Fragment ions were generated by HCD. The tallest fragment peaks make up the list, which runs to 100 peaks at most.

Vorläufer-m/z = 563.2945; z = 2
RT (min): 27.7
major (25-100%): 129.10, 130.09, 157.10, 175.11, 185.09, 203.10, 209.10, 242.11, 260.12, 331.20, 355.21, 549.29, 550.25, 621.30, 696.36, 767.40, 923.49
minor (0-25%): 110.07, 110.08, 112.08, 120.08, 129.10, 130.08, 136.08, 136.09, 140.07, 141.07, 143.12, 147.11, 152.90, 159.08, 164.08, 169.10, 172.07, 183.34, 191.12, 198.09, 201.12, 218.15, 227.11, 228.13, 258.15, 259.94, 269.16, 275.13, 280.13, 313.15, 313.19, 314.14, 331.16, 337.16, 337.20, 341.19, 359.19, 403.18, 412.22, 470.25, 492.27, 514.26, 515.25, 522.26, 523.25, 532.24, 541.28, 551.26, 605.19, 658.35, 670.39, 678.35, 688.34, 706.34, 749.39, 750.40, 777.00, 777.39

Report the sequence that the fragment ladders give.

From precursor m/z 563.2945 and charge 2+, the neutral mass comes to 1124.574 Da.

Reading from the C-terminal end, the y series starts at water plus a proton (19.018):
y1 147.11: +128.09 = K
y2 218.15: +71.04 = A
y3 355.21: +137.06 = H
y4 492.27: +137.06 = H
y5 549.29: +57.02 = G
y6 696.36: +147.07 = F
y7 767.40: +71.04 = A
y ion 923.49: +156.09 = a gap consistent with R, or G + V
From the last y ion to the intact peptide (MH+): 202.09 = a gap consistent with A + M, or T + T

The b series goes from the N-terminus, and its starting value is a proton (1.007):
b2 203.10: +202.09 = a gap consistent with A + M, or T + T
b3 260.12: +57.02 = G
b4 359.19: +99.07 = V

That gives <202.09>GVAFGHHAK; these steps do not settle the rest.

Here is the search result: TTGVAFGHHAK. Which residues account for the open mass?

202.09 = TT (calculated 202.095)
Its calculated mass is 1124.573 Da, and the precursor gives 1124.574.

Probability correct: 0.99
Assigned peaks:
* 110.07 = imm H
* 120.08 = imm F
* 129.10 = y_1-H2O
* 130.09 = y_1-NH3
* 141.07 = internal-TG-H2O
* 147.11 = y_1
* 157.10 = internal-GV
* 159.08 = internal-TG
* 175.11 = a_2
* 185.09 = b_2-H2O
* 201.12 = y_2-NH3
* 203.10 = b_2
* 209.10 = internal-HA
* 218.15 = y_2
* 228.13 = internal-GVA
* 242.11 = b_3-H2O
* 258.15 = internal-TGV
* 260.12 = b_3
* 275.13 = internal-HH
* 331.20 = a_4
* 337.20 = y_3-H2O
* 341.19 = b_4-H2O
* 355.21 = y_3
* 359.19 = b_4
* 403.18 = internal-GHHA
* 412.22 = b_5-H2O
* 492.27 = y_4
* 549.29 = y_5
* 696.36 = y_6
* 767.40 = y_7
* 923.49 = y_9